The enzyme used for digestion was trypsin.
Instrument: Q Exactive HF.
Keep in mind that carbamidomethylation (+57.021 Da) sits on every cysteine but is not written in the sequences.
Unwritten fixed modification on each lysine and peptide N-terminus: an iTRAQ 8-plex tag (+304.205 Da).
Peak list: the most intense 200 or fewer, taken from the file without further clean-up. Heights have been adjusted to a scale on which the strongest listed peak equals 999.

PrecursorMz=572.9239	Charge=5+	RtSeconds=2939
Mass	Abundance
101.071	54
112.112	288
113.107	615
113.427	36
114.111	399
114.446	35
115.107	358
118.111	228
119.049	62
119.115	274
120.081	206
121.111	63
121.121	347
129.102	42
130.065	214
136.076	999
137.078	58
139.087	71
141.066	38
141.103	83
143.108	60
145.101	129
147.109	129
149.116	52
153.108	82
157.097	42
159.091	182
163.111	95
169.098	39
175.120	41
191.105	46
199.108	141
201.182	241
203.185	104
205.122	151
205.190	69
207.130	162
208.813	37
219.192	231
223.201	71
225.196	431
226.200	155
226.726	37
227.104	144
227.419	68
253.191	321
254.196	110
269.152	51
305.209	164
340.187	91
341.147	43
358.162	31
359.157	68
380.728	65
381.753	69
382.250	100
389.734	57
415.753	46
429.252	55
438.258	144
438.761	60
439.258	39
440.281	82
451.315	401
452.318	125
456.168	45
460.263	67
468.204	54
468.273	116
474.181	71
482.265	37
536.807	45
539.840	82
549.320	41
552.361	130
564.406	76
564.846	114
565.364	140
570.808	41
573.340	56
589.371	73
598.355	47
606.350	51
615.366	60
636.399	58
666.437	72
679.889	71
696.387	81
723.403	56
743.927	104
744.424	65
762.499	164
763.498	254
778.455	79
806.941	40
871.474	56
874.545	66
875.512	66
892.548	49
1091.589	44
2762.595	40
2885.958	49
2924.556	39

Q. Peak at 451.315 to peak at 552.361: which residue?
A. They sit 101.046 apart, and that matches threonine (T) (residue mass 101.048).

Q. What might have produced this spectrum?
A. YLDKTEQWSLLPPETK
Confidence: 90%
Alternatives: none in contention

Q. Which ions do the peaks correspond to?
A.
y1+: 451.32
y2+: 552.36
y4+: 778.46
y4++: 389.73
y5+: 875.51
y5++: 438.26
b1+: 468.27
b3+: 696.39
b4++: 564.85
b5++: 615.37
b6++: 679.89
b7++: 743.93
y4-H2O++: 380.73
y5-H2O++: 429.25
b9-H2O++: 871.47
a1+: 440.28
int(TEQ): 359.16
imm(Q): 101.07
imm(Y): 136.08
imm(W): 159.09
tag ion: 305.21
reporter: 113.11
reporter: 114.11
reporter: 115.11
reporter: 118.11
reporter: 119.12
reporter: 121.11
reporter: 121.12
imm(Y) isotope: 137.08
y5++ isotope: 438.76
y1+ isotope: 452.32
b7++ isotope: 744.42

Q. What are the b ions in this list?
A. b1, b3, b4, b5, b6 and b7.

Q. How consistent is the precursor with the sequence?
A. Computed m/z 572.9303, giving -11.1 ppm error.

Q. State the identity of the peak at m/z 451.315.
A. m/z 451.315 represents y1+, namely the last residue (K), charge 1+.